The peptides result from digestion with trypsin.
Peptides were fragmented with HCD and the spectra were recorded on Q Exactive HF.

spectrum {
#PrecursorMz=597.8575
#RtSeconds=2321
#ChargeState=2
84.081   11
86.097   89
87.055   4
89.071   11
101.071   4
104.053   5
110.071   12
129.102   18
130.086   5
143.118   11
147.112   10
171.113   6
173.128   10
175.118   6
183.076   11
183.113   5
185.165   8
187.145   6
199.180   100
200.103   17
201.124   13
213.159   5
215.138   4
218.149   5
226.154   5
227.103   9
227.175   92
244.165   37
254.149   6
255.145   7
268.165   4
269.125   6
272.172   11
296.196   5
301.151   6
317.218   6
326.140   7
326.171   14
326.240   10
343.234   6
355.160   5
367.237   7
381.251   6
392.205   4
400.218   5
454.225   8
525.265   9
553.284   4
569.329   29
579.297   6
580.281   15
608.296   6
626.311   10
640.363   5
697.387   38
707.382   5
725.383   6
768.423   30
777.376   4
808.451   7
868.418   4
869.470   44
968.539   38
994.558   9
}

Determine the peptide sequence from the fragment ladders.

Precursor neutral mass is 1193.700 Da (m/z 597.8575, charge state 2+).

y series from the C-terminal end, starting value H2O + H+ (19.018):
y1 147.112: +128.094 = K
y2 244.165: +97.053 = P
y3 343.234: +99.069 = V
y5 569.329: +226.095 = perhaps E + P (order unknown)
y6 640.363: +71.034 = A
y7 697.387: +57.024 = G
y8 768.423: +71.036 = A
y9 869.470: +101.047 = T
y10 968.539: +99.069 = V
From the last y ion to the intact peptide (MH+): 226.17 = maybe L/I + L/I

The b ladder begins at 1.007 (a proton) and is read from the N-terminus:
b2 227.175: +226.168 = maybe L/I + L/I
b3 326.240: +99.065 = V

What the steps support is [226.168]VTAGA[226.095]VPK; they leave the rest open.

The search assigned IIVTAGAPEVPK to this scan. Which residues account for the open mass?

226.168 Da is II, whose residues add up to 226.168.
226.095 Da is PE, whose residues add up to 226.095.
The peptide's calculated mass is 1193.702 Da.

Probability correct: 99%
Peak labels:
  199.18 a_2
  227.18 b_2
  86.10 immonium L/I
  869.47 y_9
  697.39 y_7
  968.54 y_10
  244.17 y_2
  768.42 y_8
  569.33 y_5
  129.10 y_1-H2O
  200.10 int AGA
  326.17 int PEV
  201.12 int VT
  84.08 immonium K-NH3
  326.24 b_3
  147.11 y_1
  173.13 int VT-CO
  227.10 int PE
  185.17 int IV-CO
  343.23 y_3
  301.15 int TAGA
  183.11 int VT-H2O
  213.16 int IV
  640.36 y_6
  355.16 int GAPE
  226.15 y_2-H2O
  130.09 y_1-NH3